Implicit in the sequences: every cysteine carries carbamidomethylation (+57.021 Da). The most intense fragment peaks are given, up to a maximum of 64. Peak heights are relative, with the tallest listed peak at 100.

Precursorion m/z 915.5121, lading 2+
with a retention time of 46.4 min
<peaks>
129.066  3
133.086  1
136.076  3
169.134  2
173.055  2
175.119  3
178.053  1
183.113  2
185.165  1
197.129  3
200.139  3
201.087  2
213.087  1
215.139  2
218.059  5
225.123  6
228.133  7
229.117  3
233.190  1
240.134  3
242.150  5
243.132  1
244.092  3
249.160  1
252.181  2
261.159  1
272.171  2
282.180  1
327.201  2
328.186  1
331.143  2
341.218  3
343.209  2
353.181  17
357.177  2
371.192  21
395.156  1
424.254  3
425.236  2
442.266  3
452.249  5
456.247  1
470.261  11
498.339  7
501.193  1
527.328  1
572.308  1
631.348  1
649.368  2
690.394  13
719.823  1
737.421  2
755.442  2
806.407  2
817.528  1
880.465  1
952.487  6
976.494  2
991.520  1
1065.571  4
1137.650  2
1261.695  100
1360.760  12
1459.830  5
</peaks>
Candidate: ELQVVPVLFDYALAPR [firm, 99%]
Mods: none | Chemical formula: C87H136N20O23 | Calculated mass: 1829.0087 Da | Precursor error: +0.5 ppm | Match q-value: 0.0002 | Protein match: Impaired sucrose induction 1-like protein (isi1, Q1RPS7) | Protein positions: 100-115
Identified fragments:
175.119: y1
272.171: y2
343.209: y3
527.328: y5
690.394: y6
952.487: y8
1065.571: y9
1261.695: y11
631.348: y11++
1360.760: y12
1459.830: y13
243.132: b2
371.192: b3
470.261: b4
225.123: b2-H2O
353.181: b3-H2O
452.249: b4-H2O
215.139: a2
442.266: a4
169.134: internal VP-CO
197.129: internal VP
200.139: internal QV-CO
228.133: internal QV
242.150: internal LQ
261.159: internal LF
282.180: internal LAP
327.201: internal QVV
341.218: internal LQV
424.254: internal QVVP
572.308: internal PVLFD
136.076: immonium Y

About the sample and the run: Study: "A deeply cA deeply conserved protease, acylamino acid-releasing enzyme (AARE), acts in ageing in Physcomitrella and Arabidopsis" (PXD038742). Proteins were proteolysed with trypsin. Instrument | Q Exactive.